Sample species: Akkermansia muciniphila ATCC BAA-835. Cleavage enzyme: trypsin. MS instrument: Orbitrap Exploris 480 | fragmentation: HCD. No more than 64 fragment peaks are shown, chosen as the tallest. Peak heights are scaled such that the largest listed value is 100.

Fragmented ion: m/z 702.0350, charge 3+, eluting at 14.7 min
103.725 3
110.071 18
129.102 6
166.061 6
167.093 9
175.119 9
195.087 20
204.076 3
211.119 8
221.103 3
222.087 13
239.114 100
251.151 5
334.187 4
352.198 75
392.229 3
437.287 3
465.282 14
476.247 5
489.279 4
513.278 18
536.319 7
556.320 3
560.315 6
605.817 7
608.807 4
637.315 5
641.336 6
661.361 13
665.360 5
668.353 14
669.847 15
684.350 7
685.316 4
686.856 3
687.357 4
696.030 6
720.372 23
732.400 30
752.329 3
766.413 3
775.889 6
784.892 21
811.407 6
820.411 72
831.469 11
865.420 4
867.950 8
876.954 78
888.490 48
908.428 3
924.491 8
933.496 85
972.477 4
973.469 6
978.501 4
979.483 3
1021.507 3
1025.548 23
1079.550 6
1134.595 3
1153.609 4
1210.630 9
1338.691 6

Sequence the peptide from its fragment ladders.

Precursor m/z 702.0350, charge 3+, neutral mass 2103.083 Da.

y series from the C-terminal end, starting value H2O + H+ (19.018):
y1 175.119: +156.101 = R
y? 489.279: +314.160 = maybe K + W; order not shown
y? 560.315: +71.036 = A
y? 661.361: +101.046 = T
y? 732.400: +71.039 = A
y? 831.469: +99.069 = V
y? 888.490: +57.021 = G
y? 1025.548: +137.058 = H
y? 1153.609: +128.061 = Q
y? 1210.630: +57.021 = G
y? 1338.691: +128.061 = maybe Q, or A + G; order not shown
MH+ minus the last y ion: 765.40 = residues left unassigned

b ladder (N-terminus first), start = proton (1.007):
b2 239.114: +238.107 = maybe H + T; order not shown
b3 352.198: +113.084 = L/I
b4 465.282: +113.084 = L/I
b5 536.319: +71.037 = A
b6 665.360: +129.041 = E
b7 766.413: +101.053 = T
b? 1079.550: +313.137 = residues left unassigned

The steps fix (238.107 Da)LLAET(128.061 Da)GQHGVATA(314.160 Da)R, where a mass stands for residues that they leave open. Read L as L or I.

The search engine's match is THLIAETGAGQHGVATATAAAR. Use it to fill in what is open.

- TH: calculated 238.107, observed 238.107
- GA: calculated 128.059, observed 128.061
- TAAA: calculated 314.159, observed 314.160
The peptide's calculated mass is 2103.082 Da.

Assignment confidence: 99%
Annotated peaks: 110.07 [imm(H)], 167.09 [int. HG-CO], 175.12 [y1], 195.09 [int. HG], 211.12 [a2], 221.10 [b2-H2O], 239.11 [b2], 251.15 [int. HL], 334.19 [b3-H2O], 352.20 [b3], 437.29 [a4], 465.28 [b4], 476.25 [b10++], 489.28 [y5], 513.28 [y11++], 536.32 [b5], 560.32 [y6], 605.82 [y13++], 608.81 [b12++], 637.32 [b13++], 641.34 [y14++], 661.36 [y7], 665.36 [b6], 668.35 [y21+++], 669.85 [y15++], 686.86 [b14++], 687.36 [b14++ iso1], 696.03 [prec-H2O+++], 720.37 [y16++], 732.40 [y8], 766.41 [b7], 775.89 [y17-H2O++], 784.89 [y17++], 811.41 [y18-H2O++], 820.41 [y18++], 831.47 [y9], 867.95 [y19-H2O++], 876.95 [y19++], 888.49 [y10], 924.49 [y20-H2O++], 933.50 [y20++], 1025.55 [y11], 1079.55 [b11], 1153.61 [y12], 1210.63 [y13], 1338.69 [y15]